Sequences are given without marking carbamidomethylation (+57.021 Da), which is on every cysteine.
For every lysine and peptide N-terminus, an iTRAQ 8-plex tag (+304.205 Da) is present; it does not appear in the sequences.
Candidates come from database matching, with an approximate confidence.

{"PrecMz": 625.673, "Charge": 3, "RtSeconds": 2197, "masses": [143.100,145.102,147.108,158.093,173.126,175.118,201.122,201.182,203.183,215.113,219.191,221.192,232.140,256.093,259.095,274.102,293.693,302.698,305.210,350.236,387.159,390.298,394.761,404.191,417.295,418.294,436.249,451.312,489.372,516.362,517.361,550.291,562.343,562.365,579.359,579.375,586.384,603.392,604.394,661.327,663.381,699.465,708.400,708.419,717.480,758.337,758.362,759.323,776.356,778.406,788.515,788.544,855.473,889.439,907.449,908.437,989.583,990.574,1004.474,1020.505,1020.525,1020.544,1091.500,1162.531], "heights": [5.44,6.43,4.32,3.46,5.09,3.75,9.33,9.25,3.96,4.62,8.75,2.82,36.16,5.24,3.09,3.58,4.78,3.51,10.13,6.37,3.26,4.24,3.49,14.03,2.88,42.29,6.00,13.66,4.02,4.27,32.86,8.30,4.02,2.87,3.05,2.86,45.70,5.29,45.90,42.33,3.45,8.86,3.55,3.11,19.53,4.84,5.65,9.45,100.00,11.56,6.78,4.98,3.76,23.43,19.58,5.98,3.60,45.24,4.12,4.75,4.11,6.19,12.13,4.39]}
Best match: MNLDELFEQK
Estimated confidence: 0.90
Other possibilities: none
PTMs: only the fixed ones | Elemental formula: C69[13C]14H135N19[15N]2O25S | Intensity explained: 15% | Organism: Arachis hypogaea | Precursor neutral mass: 1873.997 Da | Residues the ladder does not order: none
Assignments: 305.210 [intact tag], 436.249 [b1], 451.312 [y1], 550.291 [b2], 562.343 [y2-NH3], 579.375 [y2], 663.381 [b3], 708.419 [y3], 778.406 [b4], 855.473 [y4], 889.439 [b5-H2O], 907.449 [b5], 1020.525 [b6]

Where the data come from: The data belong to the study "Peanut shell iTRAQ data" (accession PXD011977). Sample species: Arachis hypogaea. Sample conditions: run type: fraction series; material: shell; extract: high-pH reversed-phase peptide fraction; itraq channels: mixed treatment conditions. The digesting enzyme was trypsin. The measurements were made on TripleTOF 5600.